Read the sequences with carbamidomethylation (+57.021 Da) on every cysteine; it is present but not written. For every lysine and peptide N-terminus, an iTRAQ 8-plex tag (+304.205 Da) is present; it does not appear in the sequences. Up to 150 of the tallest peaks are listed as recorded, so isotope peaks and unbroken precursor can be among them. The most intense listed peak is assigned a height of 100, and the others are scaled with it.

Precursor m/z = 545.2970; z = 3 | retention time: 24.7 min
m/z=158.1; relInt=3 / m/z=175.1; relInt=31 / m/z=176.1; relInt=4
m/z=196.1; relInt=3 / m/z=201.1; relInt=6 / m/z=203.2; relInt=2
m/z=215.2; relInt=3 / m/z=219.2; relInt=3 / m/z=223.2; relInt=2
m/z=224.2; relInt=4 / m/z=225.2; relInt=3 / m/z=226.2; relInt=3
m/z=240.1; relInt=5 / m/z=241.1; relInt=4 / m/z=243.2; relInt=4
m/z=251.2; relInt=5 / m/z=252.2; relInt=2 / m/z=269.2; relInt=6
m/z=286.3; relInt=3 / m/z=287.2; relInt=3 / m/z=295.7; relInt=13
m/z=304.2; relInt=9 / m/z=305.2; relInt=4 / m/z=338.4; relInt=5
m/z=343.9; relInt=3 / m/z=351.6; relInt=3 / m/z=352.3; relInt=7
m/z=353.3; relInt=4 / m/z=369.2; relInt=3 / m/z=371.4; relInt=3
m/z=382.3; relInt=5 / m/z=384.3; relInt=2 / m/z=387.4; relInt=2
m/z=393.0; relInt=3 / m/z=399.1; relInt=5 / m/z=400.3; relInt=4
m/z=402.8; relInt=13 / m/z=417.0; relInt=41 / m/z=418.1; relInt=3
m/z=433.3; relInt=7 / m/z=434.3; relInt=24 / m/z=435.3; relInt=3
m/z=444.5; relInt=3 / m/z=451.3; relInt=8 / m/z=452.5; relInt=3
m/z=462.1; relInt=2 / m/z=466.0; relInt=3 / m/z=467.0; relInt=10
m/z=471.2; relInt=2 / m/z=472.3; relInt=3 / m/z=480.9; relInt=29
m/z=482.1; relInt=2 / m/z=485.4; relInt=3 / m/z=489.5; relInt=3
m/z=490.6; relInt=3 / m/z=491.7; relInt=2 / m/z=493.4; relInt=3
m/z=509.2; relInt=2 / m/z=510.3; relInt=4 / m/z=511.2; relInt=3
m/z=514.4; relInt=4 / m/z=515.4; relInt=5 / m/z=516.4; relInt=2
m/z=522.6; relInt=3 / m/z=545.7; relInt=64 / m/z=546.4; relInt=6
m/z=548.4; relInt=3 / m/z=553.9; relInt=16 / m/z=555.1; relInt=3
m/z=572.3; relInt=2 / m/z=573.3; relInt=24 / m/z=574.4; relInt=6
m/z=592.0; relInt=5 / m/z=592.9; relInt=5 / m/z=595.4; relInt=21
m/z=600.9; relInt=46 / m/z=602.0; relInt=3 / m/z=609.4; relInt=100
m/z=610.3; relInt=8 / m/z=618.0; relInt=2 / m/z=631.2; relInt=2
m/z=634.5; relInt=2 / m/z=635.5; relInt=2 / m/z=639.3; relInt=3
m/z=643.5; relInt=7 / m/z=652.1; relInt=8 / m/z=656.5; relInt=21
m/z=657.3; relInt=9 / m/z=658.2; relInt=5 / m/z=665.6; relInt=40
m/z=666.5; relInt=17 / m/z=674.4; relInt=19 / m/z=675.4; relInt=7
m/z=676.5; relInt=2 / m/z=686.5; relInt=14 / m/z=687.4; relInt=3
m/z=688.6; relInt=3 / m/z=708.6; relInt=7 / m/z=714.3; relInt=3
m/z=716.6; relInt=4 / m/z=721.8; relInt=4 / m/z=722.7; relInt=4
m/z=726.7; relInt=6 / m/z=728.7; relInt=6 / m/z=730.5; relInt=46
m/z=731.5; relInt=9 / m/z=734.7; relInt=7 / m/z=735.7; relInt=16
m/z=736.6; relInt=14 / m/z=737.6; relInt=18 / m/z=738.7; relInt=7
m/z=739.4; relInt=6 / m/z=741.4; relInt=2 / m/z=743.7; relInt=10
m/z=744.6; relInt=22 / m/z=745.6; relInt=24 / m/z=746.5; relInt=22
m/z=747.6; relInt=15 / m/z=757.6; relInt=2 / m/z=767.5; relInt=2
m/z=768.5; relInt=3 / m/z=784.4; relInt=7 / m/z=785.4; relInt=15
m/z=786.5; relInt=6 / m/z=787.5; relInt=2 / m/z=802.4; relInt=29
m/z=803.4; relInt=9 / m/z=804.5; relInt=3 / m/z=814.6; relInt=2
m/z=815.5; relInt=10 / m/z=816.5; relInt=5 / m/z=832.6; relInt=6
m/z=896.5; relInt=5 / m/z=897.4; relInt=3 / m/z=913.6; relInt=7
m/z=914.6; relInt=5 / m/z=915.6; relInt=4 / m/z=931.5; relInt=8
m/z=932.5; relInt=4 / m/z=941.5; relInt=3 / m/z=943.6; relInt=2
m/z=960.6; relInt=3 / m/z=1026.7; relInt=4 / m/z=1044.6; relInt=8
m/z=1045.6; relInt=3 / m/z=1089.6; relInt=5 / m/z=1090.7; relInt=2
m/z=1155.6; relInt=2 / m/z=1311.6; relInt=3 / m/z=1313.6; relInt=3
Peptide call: ERLEQEQLER - 99%
Molecular formula: C61[13C]7H116N21[15N]O24
Calculated monoisotopic mass: 1632.8738 Da
Mass error: -2.8 ppm
Share of listed intensity explained: 44%
Bonds covered: 9 of 9
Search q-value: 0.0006
Protein match: ENAH, actin regulator (Enah, A0A8I6GMP8)
Neutral mass: 1632.869 Da
Order taken from the database: none
Fragment assignments: 175.1 y1, 295.7 b2 2+, 304.2 y2, 417.0 b4 2+, 434.3 b1, 435.3 b1 isotope, 480.9 b5 2+, 573.3 b2-NH3, 574.4 b2-NH3 isotope, 600.9 y9 2+, 609.4 b7 2+, 665.6 b8 2+, 674.4 y5, 686.5 b3-NH3, 687.4 b3-NH3 isotope, 730.5 b9 2+, 785.4 y6-NH3, 786.5 y6-NH3 isotope, 802.4 y6, 803.4 y6 isotope, 815.5 b4-NH3, 816.5 b4-NH3 isotope, 832.6 b4, 931.5 y7, 932.5 y7 isotope, 960.6 b5, 1044.6 y8, 1045.6 y8 isotope, 1089.6 b6, 1090.7 b6 isotope

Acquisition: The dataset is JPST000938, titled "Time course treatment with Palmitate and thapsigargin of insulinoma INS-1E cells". Sample from Rattus rattus. Conditions of this sample: material: INS-1E insulinoma cells; strain: INS-1E. Cleaved with trypsin. Tandem mass spectra were obtained on LTQ Orbitrap Velos by means of CID fragmentation. Fragments were measured at unit resolution, so match them within 0.5 m/z.